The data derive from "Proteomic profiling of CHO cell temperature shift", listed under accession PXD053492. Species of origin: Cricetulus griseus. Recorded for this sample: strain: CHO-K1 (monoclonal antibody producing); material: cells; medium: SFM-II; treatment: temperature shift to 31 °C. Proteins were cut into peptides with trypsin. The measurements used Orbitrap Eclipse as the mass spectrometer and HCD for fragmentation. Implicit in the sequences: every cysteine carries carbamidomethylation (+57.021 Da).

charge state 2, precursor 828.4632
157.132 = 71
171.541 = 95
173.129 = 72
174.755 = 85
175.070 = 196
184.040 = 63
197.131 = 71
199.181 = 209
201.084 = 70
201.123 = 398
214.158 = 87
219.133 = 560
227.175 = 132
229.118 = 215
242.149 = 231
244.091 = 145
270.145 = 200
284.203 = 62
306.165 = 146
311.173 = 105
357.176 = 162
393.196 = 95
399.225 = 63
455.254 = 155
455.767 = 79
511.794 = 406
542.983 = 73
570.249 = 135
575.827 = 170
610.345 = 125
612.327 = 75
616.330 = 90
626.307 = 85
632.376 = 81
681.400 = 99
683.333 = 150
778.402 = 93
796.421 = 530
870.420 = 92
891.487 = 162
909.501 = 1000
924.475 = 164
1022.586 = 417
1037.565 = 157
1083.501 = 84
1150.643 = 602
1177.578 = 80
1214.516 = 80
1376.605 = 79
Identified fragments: b10 at 909.501; b12 at 1150.643; y2 at 219.133; b9 at 796.421; b11 at 1022.586; y2-H2O at 201.123; int. LQ at 242.149; int. DI at 229.118; a2 at 199.181; int. SS at 175.070; b10-H2O at 891.487; y3 at 306.165; b2 at 227.175; y4 at 393.196; b9-H2O at 778.402; y6-H2O at 616.330
Top hit: LLGPSAAADILQLSSSL
Confidence: 0.99
PTMs: none
Theoretical neutral mass: 1654.9142 Da
Explained intensity: 58%
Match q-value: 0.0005
Observed mass: 1654.912 Da
Residues the ladder does not order: G3-D9, S16-L17